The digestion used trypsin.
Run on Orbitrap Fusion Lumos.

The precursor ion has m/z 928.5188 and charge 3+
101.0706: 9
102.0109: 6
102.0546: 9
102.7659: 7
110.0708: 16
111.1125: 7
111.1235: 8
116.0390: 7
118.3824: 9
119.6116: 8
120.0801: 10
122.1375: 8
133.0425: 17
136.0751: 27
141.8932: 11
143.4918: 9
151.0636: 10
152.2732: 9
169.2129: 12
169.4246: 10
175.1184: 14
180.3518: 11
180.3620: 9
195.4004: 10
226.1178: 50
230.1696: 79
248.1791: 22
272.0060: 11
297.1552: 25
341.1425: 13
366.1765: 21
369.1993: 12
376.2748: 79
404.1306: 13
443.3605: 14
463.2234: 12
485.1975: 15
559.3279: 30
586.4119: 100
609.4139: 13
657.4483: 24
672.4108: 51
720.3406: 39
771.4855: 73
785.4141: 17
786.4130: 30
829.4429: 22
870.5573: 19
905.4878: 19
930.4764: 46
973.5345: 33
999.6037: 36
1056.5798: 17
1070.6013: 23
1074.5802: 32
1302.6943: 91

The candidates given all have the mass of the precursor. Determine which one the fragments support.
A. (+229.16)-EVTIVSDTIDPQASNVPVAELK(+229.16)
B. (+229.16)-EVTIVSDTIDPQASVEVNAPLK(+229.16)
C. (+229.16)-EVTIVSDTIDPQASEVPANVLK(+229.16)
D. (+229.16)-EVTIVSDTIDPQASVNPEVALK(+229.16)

Choice B, (+229.16)-EVTIVSDTIDPQASVEVNAPLK(+229.16). Match counts for b and y ions: 8 for A, 12 for B, 9 for C and 9 for D.

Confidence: 0.99
Fragment assignments:
586.4119,y3
1302.6943,b10
230.1696,intact tag
376.2748,y1
771.4855,b5
672.4108,b4
226.1178,PQ internal
999.6037,y7
973.5345,b7
1074.5802,b8
559.3279,b3
297.1552,PQA internal
657.4483,y4
870.5573,y6
1056.5798,y18++
341.1425,DPQ internal
101.0706,imm. Q
102.0546,imm. E